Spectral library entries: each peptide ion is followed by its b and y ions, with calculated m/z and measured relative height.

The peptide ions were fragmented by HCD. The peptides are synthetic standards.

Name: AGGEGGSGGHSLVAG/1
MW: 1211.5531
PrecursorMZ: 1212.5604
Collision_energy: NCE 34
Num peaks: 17
186.087 2 b3
315.130 2 b4
573.226 3 b8
583.320 18 y6
630.248 8 b9
640.341 3 y7
697.363 5 y8
767.307 79 b10
784.395 3 y9
841.416 3 y10
854.339 100 b11
898.438 5 y11
967.423 73 b12
1066.491 63 b13
1084.502 3 y13
1137.528 21 b14
1141.523 3 y14

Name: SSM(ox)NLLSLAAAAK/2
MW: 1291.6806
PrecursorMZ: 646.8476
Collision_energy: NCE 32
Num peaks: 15
147.113 12 y1
175.071 2 b2
218.150 14 y2
289.187 15 y3
322.107 7 b3
360.224 13 y4
431.261 15 y5
436.150 13 b4
544.345 14 y6
549.234 18 b5
559.816 3 y11++
631.377 65 y7
744.461 100 y8
857.545 25 y9
971.588 30 y10

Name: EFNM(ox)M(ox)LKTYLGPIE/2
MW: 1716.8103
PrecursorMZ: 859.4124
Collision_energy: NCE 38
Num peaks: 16
148.060 29 y1
261.145 51 y2
277.118 19 b2
358.197 100 y3
391.161 26 b3
415.219 57 y4
528.303 7 y5
538.197 17 b4
685.232 10 b5
920.509 8 y8
926.411 3 b7
1027.459 6 b8
1033.593 3 y9
1180.628 2 y10
1190.522 3 b9
1360.628 2 b11

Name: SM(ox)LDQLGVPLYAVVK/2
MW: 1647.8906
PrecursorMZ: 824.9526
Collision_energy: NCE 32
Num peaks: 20
147.113 7 y1
235.075 80 b2
246.181 12 y2
345.250 9 y3
348.159 22 b3
416.287 17 y4
463.186 20 b4
579.350 11 y5
591.244 14 b5
692.434 1 y6
704.328 12 b6
761.350 4 b7
789.487 100 y7
860.418 7 b8
888.555 12 y8
945.577 86 y9
1058.661 32 y10
1186.719 13 y11
1301.746 20 y12
1414.830 12 y13